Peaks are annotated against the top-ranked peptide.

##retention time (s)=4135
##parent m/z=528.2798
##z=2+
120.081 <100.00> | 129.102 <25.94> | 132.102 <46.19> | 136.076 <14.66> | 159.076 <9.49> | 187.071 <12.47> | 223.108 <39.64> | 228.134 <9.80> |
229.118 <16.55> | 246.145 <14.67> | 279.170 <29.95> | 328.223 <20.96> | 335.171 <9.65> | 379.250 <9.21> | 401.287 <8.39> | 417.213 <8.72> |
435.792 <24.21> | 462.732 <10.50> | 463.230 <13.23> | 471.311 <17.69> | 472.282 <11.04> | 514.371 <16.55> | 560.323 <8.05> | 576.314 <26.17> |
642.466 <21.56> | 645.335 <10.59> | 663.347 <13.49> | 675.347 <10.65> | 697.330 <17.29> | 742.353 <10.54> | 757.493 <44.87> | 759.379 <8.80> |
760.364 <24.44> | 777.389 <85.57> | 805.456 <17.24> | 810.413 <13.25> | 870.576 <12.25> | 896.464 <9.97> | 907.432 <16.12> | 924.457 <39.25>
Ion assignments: 132.102 (y1) | 279.170 (y2) | 463.230 (b4) | 576.314 (b5) | 663.347 (b6) | 777.389 (b7) | 924.457 (b8) | 462.732 (b8 2+) | 645.335 (b6-H2O) | 759.379 (b7-H2O) | 760.364 (b7-NH3) | 907.432 (b8-NH3) | 896.464 (a8) | 228.134 (NL internal) | 120.081 (imm F) | 136.076 (imm Y)
Matches:
1) KYGNLSNFL (prob. 99%)
Chemical formula: C49H74N12O14 | Monoisotopic mass: 1054.5447 Da | Bond coverage: 5 of 8 | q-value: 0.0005 | From protein: Vascular endothelial growth factor receptor 3 (FLT4, P35916) | Protein positions: 931-939 | Order not fixed by the main ion series: K1-N4
Looks chimeric with: DALDKIRLI, 2+, precursor 528.82. Ions: 187.071 (b2) | 401.287 (y3) | 514.371 (y4) | 642.466 (y5) | 757.493 (y6) | 870.576 (y7)

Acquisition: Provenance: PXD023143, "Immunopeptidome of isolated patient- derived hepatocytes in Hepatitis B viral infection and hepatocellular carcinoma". The sample is from Homo sapiens. Experimental condition: extract: HLA-I bound peptides (immunoprecipitation). No digest: the peptides were measured without adding a protease. The instrument was Orbitrap Fusion Lumos, and the fragmentation method was HCD.